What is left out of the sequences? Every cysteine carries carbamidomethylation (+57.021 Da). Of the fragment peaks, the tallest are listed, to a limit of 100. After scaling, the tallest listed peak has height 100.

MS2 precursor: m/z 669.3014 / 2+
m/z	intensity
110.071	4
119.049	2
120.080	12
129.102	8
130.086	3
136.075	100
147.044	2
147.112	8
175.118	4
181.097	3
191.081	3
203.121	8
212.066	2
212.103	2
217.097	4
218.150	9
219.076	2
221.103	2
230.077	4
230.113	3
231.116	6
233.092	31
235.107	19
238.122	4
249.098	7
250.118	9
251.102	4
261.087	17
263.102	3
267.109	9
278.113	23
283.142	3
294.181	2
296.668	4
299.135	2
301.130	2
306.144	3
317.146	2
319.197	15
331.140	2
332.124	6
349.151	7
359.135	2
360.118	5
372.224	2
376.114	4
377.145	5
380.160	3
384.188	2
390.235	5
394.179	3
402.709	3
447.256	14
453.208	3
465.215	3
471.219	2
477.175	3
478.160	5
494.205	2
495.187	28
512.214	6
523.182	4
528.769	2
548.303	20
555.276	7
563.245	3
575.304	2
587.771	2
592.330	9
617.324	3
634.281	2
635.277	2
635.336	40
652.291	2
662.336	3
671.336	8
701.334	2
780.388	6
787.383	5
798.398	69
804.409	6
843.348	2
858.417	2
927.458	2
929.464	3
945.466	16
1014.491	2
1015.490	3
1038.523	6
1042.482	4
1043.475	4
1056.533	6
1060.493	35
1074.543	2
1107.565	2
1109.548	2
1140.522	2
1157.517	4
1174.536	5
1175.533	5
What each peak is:
- 147.112: y(1) +K
- 218.150: y(2) +A
- 319.197: y(3) +T
- 390.235: y(4) +A
- 447.256: y(5) +G
- 548.303: y(6) +T
- 635.336: y(7) +S
- 798.398: y(8) +Y
- 945.466: y(9) +F
- 1060.493: y(10) +N(deam)
- 1174.536: y(11) +N
- 587.771: y(11) 2+
- 278.113: b(2) +YN
- 129.102: y(1)-H2O
- 130.086: y(1)-NH3
- 372.224: y(4)-H2O
- 617.324: y(7)-H2O
- 780.388: y(8)-H2O
- 927.458: y(9)-H2O
- 1042.482: y(10)-H2O
- 1043.475: y(10)-NH3
- 1157.517: y(11)-NH3
- 261.087: b(2)-NH3
- 376.114: b(3)-NH3
- 523.182: b(4)-NH3
- 250.118: a(2)
- 212.103: int TGA-H2O
- 230.077: int NN(deam)
- 230.113: int TGA
- 233.092: int YS-H2O
- 235.107: int N(deam)F-CO
- 251.102: int YS
- 263.102: int N(deam)F
- 317.146: int STGA
- 377.145: int NN(deam)F
- 120.080: Imm-F
- 136.075: Imm-Y
- 1175.533: y(11) isotope
Sequences that fit:
1. YNN(deam)FYSTGATAK: 0.99
PTMs: deamidation on N3 | Chemical formula: C60H84N14O21 | Mass error: -4.0 ppm

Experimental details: Species: Prevotella intermedia ATCC 25611 = DSM 20706. Experimental condition: strain: ATCC 25611. The peptides come from proteins digested with trypsin. Tandem mass spectra were obtained on Orbitrap Fusion Lumos.